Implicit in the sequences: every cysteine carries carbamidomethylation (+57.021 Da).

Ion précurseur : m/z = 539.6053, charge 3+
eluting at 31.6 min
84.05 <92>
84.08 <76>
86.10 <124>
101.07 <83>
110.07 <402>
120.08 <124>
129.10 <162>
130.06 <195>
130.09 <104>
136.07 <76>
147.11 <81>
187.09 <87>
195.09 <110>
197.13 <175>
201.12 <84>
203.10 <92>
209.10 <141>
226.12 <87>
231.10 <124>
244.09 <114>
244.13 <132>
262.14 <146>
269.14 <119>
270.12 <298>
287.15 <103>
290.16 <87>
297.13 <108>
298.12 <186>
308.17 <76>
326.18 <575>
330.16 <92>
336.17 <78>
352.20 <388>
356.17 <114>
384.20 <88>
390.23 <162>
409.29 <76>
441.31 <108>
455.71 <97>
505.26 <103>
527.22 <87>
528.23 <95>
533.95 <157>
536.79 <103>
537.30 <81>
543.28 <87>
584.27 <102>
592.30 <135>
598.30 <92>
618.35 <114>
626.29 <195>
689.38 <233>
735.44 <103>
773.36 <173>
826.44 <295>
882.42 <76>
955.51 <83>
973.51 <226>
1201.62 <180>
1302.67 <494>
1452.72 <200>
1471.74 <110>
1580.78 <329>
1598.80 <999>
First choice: QWTEVFHAIDKDK (secure, 99%)
Modifications: none
Chemical formula: C74H109N19O22
Calculated mass: 1615.7995 Da
Precursor mass error: -3.3 ppm
Cleavages seen: 11 of 12
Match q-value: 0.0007
Observed mass: 1615.794 Da
Residues whose order the peaks leave open: Q1-W2
Labelled peaks:
1302.67,y11
110.07,imm(H)
826.44,y7
689.38,y6
973.51,y8
1452.72,b12-H2O
626.29,b5-H2O
298.12,b2-NH3
1201.62,y10
773.36,b6-H2O
129.10,y1-H2O
390.23,y3
262.14,y2
592.30,y10-H2O++
244.13,y2-H2O
86.10,imm(L/I)
120.08,imm(F)
231.10,internal TE
356.17,internal FHA
618.35,y5
1471.74,y12-NH3
297.13,b2-H2O
130.09,y1-NH3
505.26,y4
287.15,a2
536.79,y9++
455.71,b7-H2O++
203.10,internal TE-CO
330.16,internal TEV
384.20,internal VFH
527.22,b4-H2O
955.51,y8-H2O
101.07,a1
147.11,y1
84.08,imm(K-NH3)

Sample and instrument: The sample was obtained from Schistosoma haematobium. Sample details: run type: fraction series; strain: Egyptian strain; extract: OFFGEL fraction, trypsin digest; fraction: 9. enzyme=trypsin. The mass spectrometer was TripleTOF 5600.